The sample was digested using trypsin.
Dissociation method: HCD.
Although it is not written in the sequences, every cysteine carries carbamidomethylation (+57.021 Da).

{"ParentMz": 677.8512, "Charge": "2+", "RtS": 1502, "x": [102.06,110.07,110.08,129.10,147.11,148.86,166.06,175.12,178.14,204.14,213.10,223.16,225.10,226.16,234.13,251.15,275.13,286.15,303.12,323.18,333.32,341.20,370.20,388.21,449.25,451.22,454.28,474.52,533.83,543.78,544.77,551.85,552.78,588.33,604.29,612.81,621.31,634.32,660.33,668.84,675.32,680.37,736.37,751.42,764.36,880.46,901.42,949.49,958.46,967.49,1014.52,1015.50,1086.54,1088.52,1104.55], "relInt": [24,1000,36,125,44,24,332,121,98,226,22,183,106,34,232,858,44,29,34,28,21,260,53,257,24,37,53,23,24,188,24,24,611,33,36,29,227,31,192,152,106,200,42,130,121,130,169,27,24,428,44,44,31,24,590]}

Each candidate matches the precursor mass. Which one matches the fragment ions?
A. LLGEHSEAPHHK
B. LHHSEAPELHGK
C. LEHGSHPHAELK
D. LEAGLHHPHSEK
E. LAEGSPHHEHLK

Candidate B.

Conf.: 99%
Peak labels:
* 102.06 = imm. E
* 110.07 = imm. H
* 129.10 = y1-H2O
* 147.11 = y1
* 204.14 = y2
* 223.16 = a2
* 225.10 = internal-HS
* 251.15 = b2
* 275.13 = internal-HH
* 323.18 = y3-H2O
* 341.20 = y3
* 370.20 = b3-H2O
* 388.21 = b3
* 451.22 = b8^2
* 454.28 = y4
* 543.78 = y10-H2O^2
* 552.78 = y10^2
* 604.29 = b5
* 621.31 = y11^2
* 668.84 = p-H2O^2
* 675.32 = b6
* 680.37 = y6
* 751.42 = y7
* 880.46 = y8
* 901.42 = b8
* 949.49 = y9-H2O
* 967.49 = y9
* 1014.52 = b9
* 1086.54 = y10-H2O
* 1104.55 = y10